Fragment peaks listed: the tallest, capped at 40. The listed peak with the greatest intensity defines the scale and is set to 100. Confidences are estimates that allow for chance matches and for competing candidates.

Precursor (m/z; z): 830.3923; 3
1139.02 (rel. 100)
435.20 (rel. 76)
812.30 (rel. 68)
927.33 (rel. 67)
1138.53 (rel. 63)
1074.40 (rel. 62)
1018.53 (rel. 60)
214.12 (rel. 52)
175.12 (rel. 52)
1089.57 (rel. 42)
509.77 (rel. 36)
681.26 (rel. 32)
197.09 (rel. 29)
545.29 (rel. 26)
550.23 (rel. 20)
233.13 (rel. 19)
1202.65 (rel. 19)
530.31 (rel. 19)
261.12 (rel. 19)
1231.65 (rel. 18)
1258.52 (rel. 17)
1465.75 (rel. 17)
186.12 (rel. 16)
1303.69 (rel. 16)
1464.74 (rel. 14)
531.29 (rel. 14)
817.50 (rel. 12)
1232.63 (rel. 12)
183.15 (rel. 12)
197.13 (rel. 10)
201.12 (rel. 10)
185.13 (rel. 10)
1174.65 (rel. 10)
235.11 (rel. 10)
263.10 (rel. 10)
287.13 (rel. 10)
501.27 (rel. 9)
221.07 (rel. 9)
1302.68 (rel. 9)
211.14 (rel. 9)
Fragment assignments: y1 at 175.12, y3 at 435.20, y4 at 550.23, y5 at 681.26, y6 at 812.30, y7 at 927.33, y8 at 1074.40, y10 at 1258.52, y18(2+) at 1138.53, b2 at 214.12, b10 at 1231.65, b11 at 1302.68, y2-17 at 287.13, b2-17 at 197.09, a2 at 186.12, int(PL-28) at 183.15, int(AL) at 185.13, int(PL) at 211.14, int(PY-28) at 233.13, int(FD-28) at 235.11, int(PY) at 261.12, int(FD) at 263.10, y18(2+) isotope at 1139.02
Match: VNPYLRPLYDALFDMMDMER
Chance of being right: 0.99
Other candidates: -
Modified residues: none
Chemical formula: C111H169N27O32S3
Calculated monoisotopic mass: 2488.1589 Da
Error: -1.5 ppm
Explained intensity: 70%
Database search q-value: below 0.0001
Protein match: PhoH-like protein (ybeZ, A0A0K2GJL4)
Location: 188-207
Organism: Nitrospira moscoviensis
Order not shown by the fragments: V1-N2, P3-D10, M18-E19

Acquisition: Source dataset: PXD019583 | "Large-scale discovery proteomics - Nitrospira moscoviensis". Sample organism: Nitrospira moscoviensis. The proteins had been digested by trypsin. MS instrument: Q Exactive.